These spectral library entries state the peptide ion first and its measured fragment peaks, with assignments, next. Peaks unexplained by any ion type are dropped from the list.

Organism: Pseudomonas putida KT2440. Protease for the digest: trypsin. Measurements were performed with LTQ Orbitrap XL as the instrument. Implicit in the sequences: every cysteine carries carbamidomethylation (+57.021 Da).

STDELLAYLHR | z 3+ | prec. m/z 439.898
> 136.076 0.412 "immonium Y"
> 161.092 0.533 "a2"
> 171.077 0.094 "b2-H2O"
> 175.119 0.493 "y1"
> 189.087 0.305 "b2"
> 199.179 0.112 "internal LL-CO"
> 217.081 0.309 "internal TD"
> 227.175 0.439 "internal LL"
> 245.076 0.695 "internal DE"
> 312.179 0.321 "y2"
> 358.161 0.282 "internal DEL"
> 425.261 0.429 "y3"
> 588.324 0.641 "y4"
> 659.363 1.000 "y5"
> 772.446 0.487 "y6"
Certainty: very high, 99%

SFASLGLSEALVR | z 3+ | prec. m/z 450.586
> 102.055 0.152 "immonium E"
> 120.081 0.251 "immonium F"
> 173.128 0.091 "internal SL-CO"
> 175.118 0.269 "y1"
> 189.086 0.167 "internal SE-CO"
> 201.123 0.144 "internal SL"
> 207.113 1.000 "a2"
> 217.082 0.157 "internal SE"
> 235.107 0.178 "b2"
> 274.187 0.202 "y2"
> 387.270 0.326 "y3"
> 458.308 0.898 "y4"
> 545.265 0.092 "b6-H2O"
> 587.350 0.455 "y5"
> 674.381 0.724 "y6"
> 844.486 0.213 "y8"
Certainty: very high, 99%

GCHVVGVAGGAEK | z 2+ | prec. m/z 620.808
> 110.071 0.519 "immonium H"
> 129.102 0.307 "y1-H2O"
> 147.112 0.091 "y1"
> 237.134 0.116 "internal HV"
> 355.117 0.816 "b3"
> 426.190 0.052 "a4"
> 454.186 0.560 "b4"
> 461.235 0.091 "y5"
> 512.281 0.644 "y11++"
> 532.272 0.153 "y6"
> 553.254 0.228 "b5"
> 688.359 0.598 "y8"
> 787.423 1.000 "y9"
> 886.493 0.300 "y10"
Certainty: very high, 99%